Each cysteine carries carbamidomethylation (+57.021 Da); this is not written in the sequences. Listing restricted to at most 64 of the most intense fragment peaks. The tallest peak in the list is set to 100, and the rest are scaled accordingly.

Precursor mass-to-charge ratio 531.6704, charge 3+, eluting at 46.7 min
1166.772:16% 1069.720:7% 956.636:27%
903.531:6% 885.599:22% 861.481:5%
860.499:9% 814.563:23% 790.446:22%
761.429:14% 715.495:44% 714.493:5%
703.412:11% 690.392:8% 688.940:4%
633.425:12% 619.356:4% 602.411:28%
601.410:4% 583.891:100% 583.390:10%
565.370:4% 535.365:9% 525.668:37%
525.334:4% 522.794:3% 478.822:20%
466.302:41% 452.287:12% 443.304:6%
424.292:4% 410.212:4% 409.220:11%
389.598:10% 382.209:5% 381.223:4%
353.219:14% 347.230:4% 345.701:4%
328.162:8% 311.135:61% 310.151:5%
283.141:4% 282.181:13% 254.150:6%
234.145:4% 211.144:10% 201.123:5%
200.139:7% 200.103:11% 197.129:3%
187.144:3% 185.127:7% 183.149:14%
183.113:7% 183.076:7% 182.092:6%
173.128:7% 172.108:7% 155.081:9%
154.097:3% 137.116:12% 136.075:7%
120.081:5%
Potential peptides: {"QAQVPLAAVIK[Label:13C(6)15N(2)]PLAR[Label:13C(6)15N(4)]": "99%"}
Molecular formula: C60[13C]12H127N15[15N]6O18
Precursor error: +0.1 ppm
Backbone bonds with an ion: 11 of 14
Protein: Protein transport protein Sec24C (SEC24C, P53992)
Protein positions: 390-404
Protein's organism: Homo sapiens
Observed mass: 1591.989 Da
Residues whose order the peaks leave open: Q1-A2, P12-A14
Matched peaks:
m/z 172.108: a2
m/z 182.092: b2-H2O
m/z 183.076: b2-NH3
m/z 183.149: internal PL-CO
m/z 185.127: y1
m/z 197.129: internal VP
m/z 200.103: b2
m/z 211.144: internal PL
m/z 282.181: internal PLA
m/z 310.151: b3-H2O
m/z 311.135: b3-NH3
m/z 328.162: b3
m/z 353.219: internal PLAA
m/z 409.220: b4-H2O
m/z 443.304: y8++
m/z 452.287: internal PLAAV
m/z 466.302: y4
m/z 478.822: y9++
m/z 525.668: precursor-H2O+++
m/z 535.365: y10++
m/z 565.370: internal PLAAVI
m/z 583.891: y11++
m/z 602.411: y5
m/z 619.356: b6-H2O
m/z 633.425: y12++
m/z 688.940: y13-NH3++
m/z 690.392: b7-H2O
m/z 715.495: y6
m/z 761.429: b8-H2O
m/z 814.563: y7
m/z 860.499: b9-H2O
m/z 861.481: b9-NH3
m/z 885.599: y8
m/z 956.636: y9
m/z 1069.720: y10
m/z 1166.772: y11

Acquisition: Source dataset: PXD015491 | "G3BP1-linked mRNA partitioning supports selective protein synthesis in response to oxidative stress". organism=Homo sapiens. Sample details: strain: PC-3; material: cells; extract: streptavidin pull-down of APEX-biotinylated proteins; silac mix: light empty-vector APEX control and heavy APEX-G3BP1. Proteolysis: trypsin. Note that the data were acquired on Orbitrap Fusion Lumos with HCD fragmentation.